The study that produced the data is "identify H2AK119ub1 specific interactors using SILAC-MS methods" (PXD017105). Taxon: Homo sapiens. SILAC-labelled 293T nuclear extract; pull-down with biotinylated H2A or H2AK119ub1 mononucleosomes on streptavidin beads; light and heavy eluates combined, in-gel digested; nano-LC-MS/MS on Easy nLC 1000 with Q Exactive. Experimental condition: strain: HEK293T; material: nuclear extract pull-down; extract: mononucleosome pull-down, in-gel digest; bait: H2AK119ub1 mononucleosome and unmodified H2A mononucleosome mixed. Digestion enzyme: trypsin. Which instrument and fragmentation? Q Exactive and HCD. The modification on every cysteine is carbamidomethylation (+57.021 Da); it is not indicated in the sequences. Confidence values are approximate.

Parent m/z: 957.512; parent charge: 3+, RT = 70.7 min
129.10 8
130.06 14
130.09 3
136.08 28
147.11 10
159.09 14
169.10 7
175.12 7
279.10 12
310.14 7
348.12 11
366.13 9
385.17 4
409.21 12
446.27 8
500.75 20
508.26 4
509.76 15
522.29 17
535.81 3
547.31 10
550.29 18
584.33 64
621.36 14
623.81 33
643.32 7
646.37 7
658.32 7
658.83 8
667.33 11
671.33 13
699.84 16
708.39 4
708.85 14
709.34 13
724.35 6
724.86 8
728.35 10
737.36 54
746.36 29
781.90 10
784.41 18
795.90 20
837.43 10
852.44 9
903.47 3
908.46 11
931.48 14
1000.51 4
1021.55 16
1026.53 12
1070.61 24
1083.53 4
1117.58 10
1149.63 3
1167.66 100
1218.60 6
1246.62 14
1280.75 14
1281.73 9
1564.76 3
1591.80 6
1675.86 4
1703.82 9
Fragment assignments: 129.10 is y1-H2O; 130.09 is y1-NH3; 136.08 is Imm-Y; 147.11 is y1; 310.14 is internal PPD; 409.21 is internal PPDV; 500.75 is b8-H2O++; 508.26 is b4; 509.76 is b8++; 522.29 is internal PPDVL; 535.81 is y10++; 547.31 is y5; 550.29 is b9-H2O++; 584.33 is y11++; 621.36 is internal PPDVLV; 623.81 is b10++; 646.37 is y6; 658.32 is b11-H2O++; 667.33 is b11++; 671.33 is b5; 708.85 is b12-H2O++; 709.34 is b12-NH3++; 737.36 is b13-H2O++; 746.36 is b13++; 784.41 is b6; 795.90 is b14++; 852.44 is b15++; 931.48 is b7; 1000.51 is b8-H2O; 1070.61 is y10; 1117.58 is b9; 1149.63 is y11-H2O; 1167.66 is y11; 1246.62 is b10; 1280.75 is y12
Best candidate: VRDHYIFSVESTGVLPPDVLVSEAIK (high, 99%)
Modifications: none
Calculated mass: 2869.5226 Da
Bond coverage: 15 of 25
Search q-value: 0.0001
Species: Homo sapiens
Residues whose order the peaks leave open: V1-H4, T12-G13, P17-L20, S22-I25